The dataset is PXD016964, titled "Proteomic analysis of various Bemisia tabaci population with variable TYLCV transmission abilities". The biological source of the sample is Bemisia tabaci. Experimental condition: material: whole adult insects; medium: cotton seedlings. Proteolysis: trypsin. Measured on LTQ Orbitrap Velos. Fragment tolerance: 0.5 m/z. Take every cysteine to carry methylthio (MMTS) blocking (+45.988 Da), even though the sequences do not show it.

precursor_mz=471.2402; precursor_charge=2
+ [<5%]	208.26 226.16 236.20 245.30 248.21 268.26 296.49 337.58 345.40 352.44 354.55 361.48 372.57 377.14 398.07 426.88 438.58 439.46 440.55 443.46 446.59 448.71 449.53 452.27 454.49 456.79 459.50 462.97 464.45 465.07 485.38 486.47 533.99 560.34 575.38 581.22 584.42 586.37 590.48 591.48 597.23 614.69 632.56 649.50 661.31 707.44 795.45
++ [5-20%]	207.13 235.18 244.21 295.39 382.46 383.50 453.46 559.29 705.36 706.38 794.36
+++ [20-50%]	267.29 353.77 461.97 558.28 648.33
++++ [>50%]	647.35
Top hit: FFGNDITK [0.99]
PTMs: none
Formula: C44H64N10O13
Calculated monoisotopic mass: 940.4654 Da
Explained intensity: 49%
Precursor neutral mass: 940.466 Da
Residues whose order the peaks leave open: N4-D5, I6-K8
Assigned peaks: a2 at 267.29, b2 at 295.39, y3 at 361.48, precursor-H2O 2+ at 461.97, y5 at 590.48, y6 at 647.35, y6 13C at 648.33, y7 at 794.36